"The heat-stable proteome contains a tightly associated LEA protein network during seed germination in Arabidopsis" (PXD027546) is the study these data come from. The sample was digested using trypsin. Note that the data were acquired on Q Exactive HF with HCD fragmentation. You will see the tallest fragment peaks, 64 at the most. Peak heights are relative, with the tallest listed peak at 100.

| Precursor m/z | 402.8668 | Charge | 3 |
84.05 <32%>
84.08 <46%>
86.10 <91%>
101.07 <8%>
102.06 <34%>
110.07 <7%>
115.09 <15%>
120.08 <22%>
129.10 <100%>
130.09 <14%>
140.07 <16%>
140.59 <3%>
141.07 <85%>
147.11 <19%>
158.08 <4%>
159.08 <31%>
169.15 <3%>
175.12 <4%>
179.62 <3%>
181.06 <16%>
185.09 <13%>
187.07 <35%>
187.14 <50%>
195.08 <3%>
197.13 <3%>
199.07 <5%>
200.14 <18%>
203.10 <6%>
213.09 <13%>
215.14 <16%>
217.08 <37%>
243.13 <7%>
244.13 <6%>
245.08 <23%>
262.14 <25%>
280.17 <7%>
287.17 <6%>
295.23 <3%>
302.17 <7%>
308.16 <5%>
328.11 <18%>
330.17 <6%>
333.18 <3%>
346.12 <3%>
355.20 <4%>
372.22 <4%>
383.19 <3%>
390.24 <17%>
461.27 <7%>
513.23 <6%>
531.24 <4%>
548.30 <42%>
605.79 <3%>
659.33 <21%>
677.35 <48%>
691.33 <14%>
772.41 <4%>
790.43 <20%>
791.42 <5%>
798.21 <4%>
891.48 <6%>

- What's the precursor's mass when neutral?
  Subtract 1.00728 from the m/z and multiply the result by 3: 1205.579 Da.

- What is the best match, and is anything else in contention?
  ADETLESAKDK
Confidence in the match: 0.99

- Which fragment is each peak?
  y1 147.11; y2 262.14; y3 390.24; y4 461.27; y5 548.30; y6 677.35; y7 790.43; y8 891.48; b2 187.07; y1-H2O 129.10; y1-NH3 130.09; y2-H2O 244.13; y3-H2O 372.22; y6-H2O 659.33; y6-H2O++ 330.17; a2 159.08; int SAK 287.17; int DET-H2O 328.11; int DET 346.12; immonium E-H2O 84.05; immonium K-NH3 84.08; immonium L/I 86.10; immonium E 102.06

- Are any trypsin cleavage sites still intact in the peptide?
  1, namely after K9.

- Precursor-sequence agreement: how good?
  Calculation gives m/z 402.8665, hence an error of +0.8 ppm.

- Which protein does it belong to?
  Late embryogenesis abundant protein (LEA) family protein (At3g17520, F4J573), residues 251 to 261 (not unique: other genes encoding it, 5).